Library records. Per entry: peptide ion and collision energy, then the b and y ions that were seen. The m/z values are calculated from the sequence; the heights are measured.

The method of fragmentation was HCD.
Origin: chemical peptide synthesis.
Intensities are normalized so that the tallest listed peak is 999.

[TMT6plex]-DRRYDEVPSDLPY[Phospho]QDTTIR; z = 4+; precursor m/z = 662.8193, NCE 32
Mz: 175.119 | int: 50 | label: y1
Mz: 288.203 | int: 20 | label: y2
Mz: 345.197 | int: 30 | label: b1
Mz: 388.538 | int: 10 | label: b7+++
Mz: 389.251 | int: 30 | label: y3
Mz: 468.248 | int: 80 | label: b5++
Mz: 488.242 | int: 310 | label: b10+++
Mz: 490.298 | int: 90 | label: y4
Mz: 525.937 | int: 30 | label: b11+++
Mz: 532.770 | int: 60 | label: b6++
Mz: 537.237 | int: 999 | label: y8++
Mz: 558.288 | int: 10 | label: b12+++
Mz: 582.304 | int: 90 | label: b7++
Mz: 593.779 | int: 40 | label: y9++
Mz: 605.325 | int: 100 | label: y5
Mz: 630.830 | int: 10 | label: b8++
Mz: 639.298 | int: 10 | label: b13+++
Mz: 674.346 | int: 20 | label: b9++
Mz: 731.860 | int: 949 | label: b10++
Mz: 733.384 | int: 160 | label: y6
Mz: 788.402 | int: 330 | label: b11++
Mz: 958.443 | int: 10 | label: b13++
Mz: 976.414 | int: 70 | label: y7
Mz: 1073.466 | int: 130 | label: y8
Mz: 1074.486 | int: 70 | label: y17++

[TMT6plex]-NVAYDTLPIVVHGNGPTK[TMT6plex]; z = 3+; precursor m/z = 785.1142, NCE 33
Mz: 344.213 | int: 130 | label: b1
Mz: 376.276 | int: 239 | label: y1
Mz: 443.282 | int: 217 | label: b2
Mz: 470.264 | int: 565 | label: y7++
Mz: 514.319 | int: 152 | label: b3
Mz: 519.798 | int: 130 | label: y8++
Mz: 569.333 | int: 43 | label: y9++
Mz: 574.376 | int: 282 | label: y3
Mz: 631.398 | int: 434 | label: y4
Mz: 674.401 | int: 130 | label: y11++
Mz: 677.382 | int: 109 | label: b4
Mz: 745.441 | int: 326 | label: y5
Mz: 781.467 | int: 65 | label: y13++
Mz: 792.409 | int: 304 | label: b5
Mz: 802.462 | int: 999 | label: y6
Mz: 893.457 | int: 413 | label: b6
Mz: 939.521 | int: 608 | label: y7
Mz: 989.533 | int: 152 | label: b17++
Mz: 1006.541 | int: 825 | label: b7
Mz: 1038.589 | int: 130 | label: y8
Mz: 1137.658 | int: 65 | label: y9
Mz: 1216.677 | int: 130 | label: b9
Mz: 1315.746 | int: 109 | label: b10
Mz: 1414.814 | int: 65 | label: b11

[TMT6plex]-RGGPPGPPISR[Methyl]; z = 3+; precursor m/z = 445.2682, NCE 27
Mz: 189.135 | int: 559 | label: y1
Mz: 193.639 | int: 40 | label: b1++
Mz: 222.150 | int: 60 | label: b2++
Mz: 243.655 | int: 50 | label: y4++
Mz: 250.661 | int: 200 | label: b3++
Mz: 276.167 | int: 50 | label: y2
Mz: 292.182 | int: 929 | label: y5++
Mz: 299.187 | int: 470 | label: b4++
Mz: 347.714 | int: 330 | label: b5++
Mz: 369.219 | int: 90 | label: y7++
Mz: 376.224 | int: 689 | label: b6++
Mz: 389.251 | int: 40 | label: y3
Mz: 417.745 | int: 190 | label: y8++
Mz: 424.751 | int: 460 | label: b7++
Mz: 473.277 | int: 100 | label: b8++
Mz: 486.303 | int: 999 | label: y4
Mz: 500.314 | int: 50 | label: b3
Mz: 529.819 | int: 569 | label: b9++
Mz: 573.335 | int: 819 | label: b10++
Mz: 583.356 | int: 529 | label: y5
Mz: 640.378 | int: 470 | label: y6
Mz: 737.430 | int: 519 | label: y7
Mz: 751.441 | int: 170 | label: b6
Mz: 834.483 | int: 50 | label: y8

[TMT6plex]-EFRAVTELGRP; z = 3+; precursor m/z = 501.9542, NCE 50
Mz: 116.071 | int: 929 | label: y1
Mz: 165.100 | int: 40 | label: y3++
Mz: 329.193 | int: 180 | label: y3
Mz: 331.695 | int: 330 | label: b3++
Mz: 359.213 | int: 999 | label: b1
Mz: 367.213 | int: 100 | label: b4++
Mz: 416.748 | int: 60 | label: b5++
Mz: 442.277 | int: 430 | label: y4
Mz: 467.271 | int: 120 | label: b6++
Mz: 506.281 | int: 390 | label: b2
Mz: 531.793 | int: 200 | label: b7++
Mz: 571.320 | int: 180 | label: y5
Mz: 573.325 | int: 40 | label: y10++
Mz: 616.845 | int: 40 | label: b9++
Mz: 672.367 | int: 310 | label: y6
Mz: 771.436 | int: 90 | label: y7
Mz: 842.473 | int: 160 | label: y8

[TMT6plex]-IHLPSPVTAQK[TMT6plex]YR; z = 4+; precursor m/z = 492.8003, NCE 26
Mz: 240.660 | int: 140 | label: b2++
Mz: 297.202 | int: 190 | label: b3++
Mz: 343.254 | int: 50 | label: b1
Mz: 345.729 | int: 40 | label: b4++
Mz: 389.245 | int: 140 | label: b5++
Mz: 397.906 | int: 300 | label: y8+++
Mz: 426.917 | int: 10 | label: y9+++
Mz: 447.772 | int: 20 | label: y5++
Mz: 459.268 | int: 859 | label: y10+++
Mz: 480.313 | int: 709 | label: b2
Mz: 487.305 | int: 20 | label: b7++
Mz: 496.963 | int: 70 | label: y11+++
Mz: 498.295 | int: 110 | label: y6++
Mz: 547.830 | int: 50 | label: y7++
Mz: 593.397 | int: 539 | label: b3
Mz: 596.356 | int: 839 | label: y8++
Mz: 639.872 | int: 260 | label: y9++
Mz: 688.398 | int: 999 | label: y10++
Mz: 777.482 | int: 20 | label: b5